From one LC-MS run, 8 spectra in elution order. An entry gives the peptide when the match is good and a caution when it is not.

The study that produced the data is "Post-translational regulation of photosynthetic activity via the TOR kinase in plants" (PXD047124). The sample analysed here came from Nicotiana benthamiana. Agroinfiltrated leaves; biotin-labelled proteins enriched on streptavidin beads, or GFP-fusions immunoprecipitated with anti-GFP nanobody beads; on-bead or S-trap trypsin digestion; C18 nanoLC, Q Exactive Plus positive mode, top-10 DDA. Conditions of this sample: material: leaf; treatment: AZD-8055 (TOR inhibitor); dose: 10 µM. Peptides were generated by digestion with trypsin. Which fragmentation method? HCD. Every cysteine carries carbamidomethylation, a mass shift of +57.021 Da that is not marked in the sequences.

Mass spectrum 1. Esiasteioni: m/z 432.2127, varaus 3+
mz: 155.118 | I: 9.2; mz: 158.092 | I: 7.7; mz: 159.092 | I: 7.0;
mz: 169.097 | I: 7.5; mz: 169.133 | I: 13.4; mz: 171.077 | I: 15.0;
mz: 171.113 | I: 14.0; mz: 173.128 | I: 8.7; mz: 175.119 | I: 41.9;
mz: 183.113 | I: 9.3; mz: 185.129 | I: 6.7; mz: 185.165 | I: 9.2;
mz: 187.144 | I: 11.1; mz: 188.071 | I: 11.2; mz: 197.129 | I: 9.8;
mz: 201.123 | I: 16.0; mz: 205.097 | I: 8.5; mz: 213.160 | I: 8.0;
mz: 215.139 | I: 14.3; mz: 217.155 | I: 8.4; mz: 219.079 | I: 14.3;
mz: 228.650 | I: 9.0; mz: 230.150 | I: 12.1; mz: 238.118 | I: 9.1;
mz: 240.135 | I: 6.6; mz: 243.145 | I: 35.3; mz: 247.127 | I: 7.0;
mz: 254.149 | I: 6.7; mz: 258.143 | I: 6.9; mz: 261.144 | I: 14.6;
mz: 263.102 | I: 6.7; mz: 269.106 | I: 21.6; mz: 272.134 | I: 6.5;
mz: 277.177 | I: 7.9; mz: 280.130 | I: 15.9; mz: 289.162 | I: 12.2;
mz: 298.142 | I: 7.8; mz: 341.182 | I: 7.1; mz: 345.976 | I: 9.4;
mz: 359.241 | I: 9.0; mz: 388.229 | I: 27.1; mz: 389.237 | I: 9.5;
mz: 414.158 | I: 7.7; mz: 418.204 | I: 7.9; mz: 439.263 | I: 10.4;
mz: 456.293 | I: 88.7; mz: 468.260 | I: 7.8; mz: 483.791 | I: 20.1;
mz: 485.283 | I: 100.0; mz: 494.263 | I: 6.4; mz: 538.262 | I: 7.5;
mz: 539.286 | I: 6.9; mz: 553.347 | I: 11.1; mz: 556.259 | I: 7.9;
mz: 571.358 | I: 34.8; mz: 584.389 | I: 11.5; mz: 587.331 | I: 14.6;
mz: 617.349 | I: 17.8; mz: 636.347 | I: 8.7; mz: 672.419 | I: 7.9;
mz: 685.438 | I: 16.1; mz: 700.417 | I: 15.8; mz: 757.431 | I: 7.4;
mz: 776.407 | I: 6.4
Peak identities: -
Interpretation: unidentified
Precursor neutral mass: 1293.616 Da

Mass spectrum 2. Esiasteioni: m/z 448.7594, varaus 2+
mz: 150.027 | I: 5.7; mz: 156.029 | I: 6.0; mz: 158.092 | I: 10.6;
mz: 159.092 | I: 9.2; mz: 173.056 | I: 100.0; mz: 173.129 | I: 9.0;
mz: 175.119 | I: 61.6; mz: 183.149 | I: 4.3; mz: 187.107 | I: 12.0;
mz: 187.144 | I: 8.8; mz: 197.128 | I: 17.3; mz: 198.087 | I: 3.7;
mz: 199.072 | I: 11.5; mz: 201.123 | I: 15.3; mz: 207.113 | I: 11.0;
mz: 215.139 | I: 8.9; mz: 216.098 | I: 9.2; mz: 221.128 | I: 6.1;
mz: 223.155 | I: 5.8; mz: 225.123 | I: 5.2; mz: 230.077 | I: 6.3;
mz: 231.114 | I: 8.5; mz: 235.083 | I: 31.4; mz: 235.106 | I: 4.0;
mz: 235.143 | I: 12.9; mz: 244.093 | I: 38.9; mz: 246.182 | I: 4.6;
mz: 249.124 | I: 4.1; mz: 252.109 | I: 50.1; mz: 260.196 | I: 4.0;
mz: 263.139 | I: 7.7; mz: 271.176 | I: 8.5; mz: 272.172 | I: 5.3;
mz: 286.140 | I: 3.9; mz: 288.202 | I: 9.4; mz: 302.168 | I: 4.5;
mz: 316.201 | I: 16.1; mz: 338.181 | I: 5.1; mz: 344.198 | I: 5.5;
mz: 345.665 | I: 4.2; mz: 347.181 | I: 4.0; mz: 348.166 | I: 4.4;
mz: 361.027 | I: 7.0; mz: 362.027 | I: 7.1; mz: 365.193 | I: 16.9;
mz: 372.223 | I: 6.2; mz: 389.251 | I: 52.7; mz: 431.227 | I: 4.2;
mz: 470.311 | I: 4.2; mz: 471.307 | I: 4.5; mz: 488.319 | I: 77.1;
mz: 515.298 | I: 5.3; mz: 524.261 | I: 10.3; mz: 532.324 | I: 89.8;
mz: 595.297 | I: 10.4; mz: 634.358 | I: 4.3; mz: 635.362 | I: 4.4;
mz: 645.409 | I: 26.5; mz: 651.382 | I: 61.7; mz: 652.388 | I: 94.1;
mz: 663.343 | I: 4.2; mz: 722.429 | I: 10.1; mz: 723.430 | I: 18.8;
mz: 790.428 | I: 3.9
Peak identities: -
Interpretation: no reliable match
Precursor neutral mass: 895.504 Da

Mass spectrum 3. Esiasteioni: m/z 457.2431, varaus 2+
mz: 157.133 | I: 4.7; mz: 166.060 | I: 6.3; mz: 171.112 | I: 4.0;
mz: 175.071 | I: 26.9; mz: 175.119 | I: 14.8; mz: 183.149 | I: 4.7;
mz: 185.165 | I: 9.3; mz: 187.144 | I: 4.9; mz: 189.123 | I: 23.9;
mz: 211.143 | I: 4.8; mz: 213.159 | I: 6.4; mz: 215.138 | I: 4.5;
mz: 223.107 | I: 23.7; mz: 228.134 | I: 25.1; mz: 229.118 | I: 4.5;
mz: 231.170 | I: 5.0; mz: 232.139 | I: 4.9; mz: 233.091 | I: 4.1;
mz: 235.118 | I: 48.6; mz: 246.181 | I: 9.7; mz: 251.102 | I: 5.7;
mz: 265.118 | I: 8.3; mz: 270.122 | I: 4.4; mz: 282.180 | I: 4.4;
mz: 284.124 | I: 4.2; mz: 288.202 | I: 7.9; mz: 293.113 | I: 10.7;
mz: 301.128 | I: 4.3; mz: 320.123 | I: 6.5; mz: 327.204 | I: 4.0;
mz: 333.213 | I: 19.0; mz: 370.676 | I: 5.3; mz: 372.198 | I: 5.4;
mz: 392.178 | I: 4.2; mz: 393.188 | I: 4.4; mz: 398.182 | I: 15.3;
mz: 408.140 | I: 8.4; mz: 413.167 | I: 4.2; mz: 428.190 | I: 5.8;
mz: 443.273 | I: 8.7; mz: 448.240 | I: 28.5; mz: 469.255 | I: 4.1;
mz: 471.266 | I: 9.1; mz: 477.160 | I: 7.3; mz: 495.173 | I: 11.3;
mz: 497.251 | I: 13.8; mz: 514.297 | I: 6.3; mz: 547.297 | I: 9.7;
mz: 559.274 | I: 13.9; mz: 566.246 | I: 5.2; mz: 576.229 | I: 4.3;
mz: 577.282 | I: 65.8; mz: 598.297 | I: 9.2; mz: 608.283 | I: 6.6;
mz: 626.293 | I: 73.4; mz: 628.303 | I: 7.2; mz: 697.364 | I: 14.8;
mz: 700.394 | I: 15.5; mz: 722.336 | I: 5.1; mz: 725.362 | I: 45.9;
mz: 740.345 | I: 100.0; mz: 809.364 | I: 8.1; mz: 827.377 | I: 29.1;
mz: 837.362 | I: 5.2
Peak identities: -
Interpretation: no confident match
Precursor neutral mass: 912.472 Da

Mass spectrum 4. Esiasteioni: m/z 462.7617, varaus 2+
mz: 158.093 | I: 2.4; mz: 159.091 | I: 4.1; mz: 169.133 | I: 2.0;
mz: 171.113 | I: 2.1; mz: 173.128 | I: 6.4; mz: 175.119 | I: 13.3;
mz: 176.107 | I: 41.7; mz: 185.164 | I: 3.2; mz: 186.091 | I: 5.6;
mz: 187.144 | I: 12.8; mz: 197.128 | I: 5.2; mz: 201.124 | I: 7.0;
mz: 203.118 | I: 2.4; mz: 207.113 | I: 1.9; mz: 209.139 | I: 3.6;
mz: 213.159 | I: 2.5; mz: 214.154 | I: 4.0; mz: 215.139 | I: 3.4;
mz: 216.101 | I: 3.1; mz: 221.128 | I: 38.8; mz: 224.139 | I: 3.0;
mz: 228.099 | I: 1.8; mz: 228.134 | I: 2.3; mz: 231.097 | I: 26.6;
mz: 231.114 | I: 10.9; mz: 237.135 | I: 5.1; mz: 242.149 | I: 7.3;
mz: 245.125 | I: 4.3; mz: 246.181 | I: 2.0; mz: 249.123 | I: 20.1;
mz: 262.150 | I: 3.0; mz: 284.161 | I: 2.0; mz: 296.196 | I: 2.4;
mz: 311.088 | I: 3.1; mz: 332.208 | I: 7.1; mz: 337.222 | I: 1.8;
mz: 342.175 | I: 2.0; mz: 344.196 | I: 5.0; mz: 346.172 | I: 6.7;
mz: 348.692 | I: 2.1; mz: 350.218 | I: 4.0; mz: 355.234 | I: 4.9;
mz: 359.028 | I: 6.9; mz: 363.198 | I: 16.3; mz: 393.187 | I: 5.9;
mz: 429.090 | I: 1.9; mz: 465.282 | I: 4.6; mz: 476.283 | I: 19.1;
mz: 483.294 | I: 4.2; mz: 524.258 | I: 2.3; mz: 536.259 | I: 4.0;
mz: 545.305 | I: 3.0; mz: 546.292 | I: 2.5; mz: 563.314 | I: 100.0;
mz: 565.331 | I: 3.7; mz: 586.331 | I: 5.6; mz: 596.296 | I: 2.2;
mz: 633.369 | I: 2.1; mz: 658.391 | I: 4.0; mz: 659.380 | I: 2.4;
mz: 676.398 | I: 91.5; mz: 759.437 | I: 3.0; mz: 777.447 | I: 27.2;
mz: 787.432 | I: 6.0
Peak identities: {"175.119": "y1", "262.150": "y2", "563.314": "y5", "676.398": "y6", "249.123": "b2", "158.093": "y1-NH3", "245.125": "y2-NH3", "545.305": "y5-H2O", "546.292": "y5-NH3", "658.391": "y6-H2O", "231.114": "b2-H2O", "344.196": "b3-H2O", "221.128": "a2", "173.128": "int(SL-CO)", "187.144": "int(LT-CO)", "197.128": "int(LT-H2O)", "201.124": "int(SL)", "215.139": "int(LT)"}
Interpretation: TFLTSLSR
Assignment confidence: 60%
Precursor neutral mass: 923.509 Da

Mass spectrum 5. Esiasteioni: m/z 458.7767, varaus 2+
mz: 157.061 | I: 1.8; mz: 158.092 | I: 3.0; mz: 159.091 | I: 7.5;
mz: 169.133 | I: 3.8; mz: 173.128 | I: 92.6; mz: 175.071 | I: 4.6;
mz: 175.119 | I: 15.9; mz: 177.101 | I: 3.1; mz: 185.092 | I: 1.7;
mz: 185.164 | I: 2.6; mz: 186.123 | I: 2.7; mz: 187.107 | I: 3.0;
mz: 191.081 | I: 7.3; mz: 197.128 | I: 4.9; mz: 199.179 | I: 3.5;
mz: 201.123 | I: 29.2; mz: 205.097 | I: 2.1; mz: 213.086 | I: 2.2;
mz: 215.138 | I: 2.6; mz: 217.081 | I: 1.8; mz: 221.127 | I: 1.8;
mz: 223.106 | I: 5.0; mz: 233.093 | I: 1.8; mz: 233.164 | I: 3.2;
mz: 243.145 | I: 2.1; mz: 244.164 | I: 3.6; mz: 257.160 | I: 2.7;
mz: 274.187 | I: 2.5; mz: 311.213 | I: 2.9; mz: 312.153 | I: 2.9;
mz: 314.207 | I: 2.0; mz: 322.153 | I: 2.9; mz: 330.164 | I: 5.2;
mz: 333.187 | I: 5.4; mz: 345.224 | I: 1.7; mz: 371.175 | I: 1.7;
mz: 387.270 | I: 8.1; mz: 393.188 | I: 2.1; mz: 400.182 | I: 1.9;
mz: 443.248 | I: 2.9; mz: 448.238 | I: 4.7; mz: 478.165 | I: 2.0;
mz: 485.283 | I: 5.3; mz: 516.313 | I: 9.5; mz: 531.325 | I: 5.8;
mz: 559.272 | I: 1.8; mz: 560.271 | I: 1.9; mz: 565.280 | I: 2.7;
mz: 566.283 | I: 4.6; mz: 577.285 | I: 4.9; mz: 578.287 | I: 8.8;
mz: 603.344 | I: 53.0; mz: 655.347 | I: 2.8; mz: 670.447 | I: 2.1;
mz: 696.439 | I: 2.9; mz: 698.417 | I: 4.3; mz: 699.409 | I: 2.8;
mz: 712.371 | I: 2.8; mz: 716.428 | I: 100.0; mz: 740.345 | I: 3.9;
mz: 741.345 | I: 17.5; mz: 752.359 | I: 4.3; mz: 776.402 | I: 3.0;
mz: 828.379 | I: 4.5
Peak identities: {"175.119": "y1", "274.187": "y2", "387.270": "y3", "603.344": "y5", "716.428": "y6", "201.123": "b2", "314.207": "b3", "158.092": "y1-NH3", "257.160": "y2-NH3", "698.417": "y6-H2O", "173.128": "a2", "197.128": "int(TI-H2O)", "215.138": "int(TI)", "217.081": "int(DT)", "312.153": "int(LDT-H2O)", "330.164": "int(LDT)", "443.248": "int(ILDT)"}
Interpretation: SILDTIVR
Assignment confidence: 65%
Precursor neutral mass: 915.539 Da

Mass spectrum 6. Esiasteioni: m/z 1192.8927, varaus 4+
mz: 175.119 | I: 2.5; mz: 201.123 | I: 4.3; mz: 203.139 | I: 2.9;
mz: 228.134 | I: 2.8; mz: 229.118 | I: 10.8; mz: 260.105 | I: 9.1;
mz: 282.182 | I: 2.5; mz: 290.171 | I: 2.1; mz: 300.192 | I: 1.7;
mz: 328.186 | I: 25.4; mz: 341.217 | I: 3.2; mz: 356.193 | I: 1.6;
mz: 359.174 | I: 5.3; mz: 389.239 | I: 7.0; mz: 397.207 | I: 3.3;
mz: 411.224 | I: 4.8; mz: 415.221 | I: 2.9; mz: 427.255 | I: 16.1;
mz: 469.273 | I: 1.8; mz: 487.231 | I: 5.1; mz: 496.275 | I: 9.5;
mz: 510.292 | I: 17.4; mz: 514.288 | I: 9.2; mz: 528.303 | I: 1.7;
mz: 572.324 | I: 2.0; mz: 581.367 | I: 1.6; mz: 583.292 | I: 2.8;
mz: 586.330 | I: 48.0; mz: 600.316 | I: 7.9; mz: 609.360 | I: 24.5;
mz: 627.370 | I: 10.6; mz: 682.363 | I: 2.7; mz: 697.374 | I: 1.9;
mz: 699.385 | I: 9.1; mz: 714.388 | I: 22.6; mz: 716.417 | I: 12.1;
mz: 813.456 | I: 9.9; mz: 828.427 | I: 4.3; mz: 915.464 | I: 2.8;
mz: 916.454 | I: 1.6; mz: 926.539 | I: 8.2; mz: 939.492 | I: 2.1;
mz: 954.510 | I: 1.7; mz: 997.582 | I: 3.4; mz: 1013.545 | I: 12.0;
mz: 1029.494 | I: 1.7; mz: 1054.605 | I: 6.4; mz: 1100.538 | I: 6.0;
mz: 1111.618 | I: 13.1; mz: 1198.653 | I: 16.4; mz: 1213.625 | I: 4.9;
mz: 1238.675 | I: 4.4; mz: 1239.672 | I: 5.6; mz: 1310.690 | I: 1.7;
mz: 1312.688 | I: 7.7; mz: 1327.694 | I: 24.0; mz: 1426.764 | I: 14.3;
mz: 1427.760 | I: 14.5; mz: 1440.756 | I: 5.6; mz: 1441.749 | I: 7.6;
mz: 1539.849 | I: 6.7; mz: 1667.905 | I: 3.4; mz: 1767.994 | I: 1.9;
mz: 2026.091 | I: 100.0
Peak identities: -
Interpretation: not identified
Precursor neutral mass: 4767.542 Da

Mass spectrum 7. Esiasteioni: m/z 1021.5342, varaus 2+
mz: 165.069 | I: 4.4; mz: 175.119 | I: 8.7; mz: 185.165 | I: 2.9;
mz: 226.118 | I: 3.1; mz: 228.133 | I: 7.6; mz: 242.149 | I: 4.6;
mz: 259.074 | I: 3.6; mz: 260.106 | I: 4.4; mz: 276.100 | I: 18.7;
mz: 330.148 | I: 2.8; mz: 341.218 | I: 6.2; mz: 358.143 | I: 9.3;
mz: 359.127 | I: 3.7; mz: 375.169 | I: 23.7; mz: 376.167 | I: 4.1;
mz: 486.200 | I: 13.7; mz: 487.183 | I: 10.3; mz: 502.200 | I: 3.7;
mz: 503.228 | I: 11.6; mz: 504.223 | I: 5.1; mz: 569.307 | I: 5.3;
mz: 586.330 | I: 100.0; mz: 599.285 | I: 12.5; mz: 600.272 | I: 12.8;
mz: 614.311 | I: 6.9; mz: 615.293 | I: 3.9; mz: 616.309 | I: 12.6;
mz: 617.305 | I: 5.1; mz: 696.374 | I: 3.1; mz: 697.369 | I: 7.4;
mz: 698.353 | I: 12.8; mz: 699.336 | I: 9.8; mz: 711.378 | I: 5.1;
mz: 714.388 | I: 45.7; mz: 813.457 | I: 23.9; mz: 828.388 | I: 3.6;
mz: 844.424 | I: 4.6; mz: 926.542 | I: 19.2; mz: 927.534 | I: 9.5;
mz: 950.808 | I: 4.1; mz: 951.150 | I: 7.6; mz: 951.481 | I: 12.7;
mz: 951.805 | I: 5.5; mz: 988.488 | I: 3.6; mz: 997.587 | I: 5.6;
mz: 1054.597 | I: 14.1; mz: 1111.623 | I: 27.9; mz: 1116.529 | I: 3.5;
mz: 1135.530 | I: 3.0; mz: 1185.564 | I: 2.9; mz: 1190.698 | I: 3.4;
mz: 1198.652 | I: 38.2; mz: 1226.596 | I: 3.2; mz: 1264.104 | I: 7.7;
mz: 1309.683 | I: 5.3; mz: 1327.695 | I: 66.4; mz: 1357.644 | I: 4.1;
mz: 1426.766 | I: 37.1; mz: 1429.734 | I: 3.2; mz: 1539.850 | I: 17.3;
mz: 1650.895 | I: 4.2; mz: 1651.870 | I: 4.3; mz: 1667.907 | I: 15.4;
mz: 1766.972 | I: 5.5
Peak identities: -
Interpretation: no peptide assigned
Precursor neutral mass: 2041.054 Da

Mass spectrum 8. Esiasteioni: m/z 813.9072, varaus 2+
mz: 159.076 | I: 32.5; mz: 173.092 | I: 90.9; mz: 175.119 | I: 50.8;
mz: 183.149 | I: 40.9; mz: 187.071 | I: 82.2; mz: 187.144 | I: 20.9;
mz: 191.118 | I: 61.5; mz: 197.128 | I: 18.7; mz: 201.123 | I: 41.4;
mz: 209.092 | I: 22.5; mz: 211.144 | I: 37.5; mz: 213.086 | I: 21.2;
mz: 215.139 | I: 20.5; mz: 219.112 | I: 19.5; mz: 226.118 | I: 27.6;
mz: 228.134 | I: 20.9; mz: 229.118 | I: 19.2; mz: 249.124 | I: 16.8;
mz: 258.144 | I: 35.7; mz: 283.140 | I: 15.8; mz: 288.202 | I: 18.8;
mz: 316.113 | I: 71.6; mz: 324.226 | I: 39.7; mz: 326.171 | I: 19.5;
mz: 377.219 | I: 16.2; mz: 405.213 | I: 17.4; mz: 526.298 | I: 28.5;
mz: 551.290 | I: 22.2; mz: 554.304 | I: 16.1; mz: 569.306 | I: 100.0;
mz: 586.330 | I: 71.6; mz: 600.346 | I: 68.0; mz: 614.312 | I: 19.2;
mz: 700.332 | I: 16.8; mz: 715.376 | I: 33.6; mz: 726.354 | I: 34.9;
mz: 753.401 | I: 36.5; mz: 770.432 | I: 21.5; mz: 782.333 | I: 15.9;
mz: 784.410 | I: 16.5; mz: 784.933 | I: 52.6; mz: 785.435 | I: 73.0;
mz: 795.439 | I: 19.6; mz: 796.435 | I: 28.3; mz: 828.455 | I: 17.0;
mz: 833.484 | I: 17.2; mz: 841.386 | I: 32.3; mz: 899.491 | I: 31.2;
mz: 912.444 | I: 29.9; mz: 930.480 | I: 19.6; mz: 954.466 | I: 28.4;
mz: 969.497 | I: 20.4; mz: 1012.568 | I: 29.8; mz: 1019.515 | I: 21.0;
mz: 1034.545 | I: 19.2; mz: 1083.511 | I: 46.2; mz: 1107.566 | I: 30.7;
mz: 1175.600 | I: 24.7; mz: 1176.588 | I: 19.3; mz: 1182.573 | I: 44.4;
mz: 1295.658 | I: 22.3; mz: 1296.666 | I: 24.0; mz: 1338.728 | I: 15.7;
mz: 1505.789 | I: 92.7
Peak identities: -
Interpretation: unknown
Precursor neutral mass: 1625.800 Da